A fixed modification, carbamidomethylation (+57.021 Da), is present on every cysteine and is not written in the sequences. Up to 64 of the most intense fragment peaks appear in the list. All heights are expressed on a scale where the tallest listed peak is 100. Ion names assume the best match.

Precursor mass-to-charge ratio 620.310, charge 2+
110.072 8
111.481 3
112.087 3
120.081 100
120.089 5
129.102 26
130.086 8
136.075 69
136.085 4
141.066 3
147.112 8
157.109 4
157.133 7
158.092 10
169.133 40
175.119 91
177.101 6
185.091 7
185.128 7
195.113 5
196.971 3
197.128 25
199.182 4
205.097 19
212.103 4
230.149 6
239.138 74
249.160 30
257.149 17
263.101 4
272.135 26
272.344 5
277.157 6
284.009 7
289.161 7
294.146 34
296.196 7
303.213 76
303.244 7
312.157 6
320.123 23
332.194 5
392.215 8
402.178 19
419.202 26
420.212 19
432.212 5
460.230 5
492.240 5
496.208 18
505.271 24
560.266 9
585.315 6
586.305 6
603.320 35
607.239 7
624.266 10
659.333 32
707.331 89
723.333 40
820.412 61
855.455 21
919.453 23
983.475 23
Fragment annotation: {"175.119": "y1 +R", "303.213": "y2 +K", "505.271": "y4 +SD", "707.331": "y6 +SD", "820.412": "y7 +I", "983.475": "y8 +Y", "492.240": "y8²⁺", "257.149": "b2 +[Acetyl]-TL", "420.212": "b3 +Y", "157.109": "y1-H2O", "158.092": "y1-NH3", "239.138": "b2-H2O", "392.215": "a3", "112.087": "R-NH3 immonium", "136.075": "Y immonium"}
Possible peptides:
- [Acetyl]-TLYISDSDKR (very strong, 98%)
Modified residues: acetylation on the N-terminus | Chemical formula: C53H86N14O20 | Protein: Recombining binding protein suppressor of hairless (RBPJ, Q06330) | Residues: 127-136 | Neutral mass: 1238.605 Da | Stretches of unproven order: T1-L2, S5-D6, S7-D8

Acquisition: The analysed material came from Homo sapiens. enzyme=trypsin. Fragmentation method: HCD.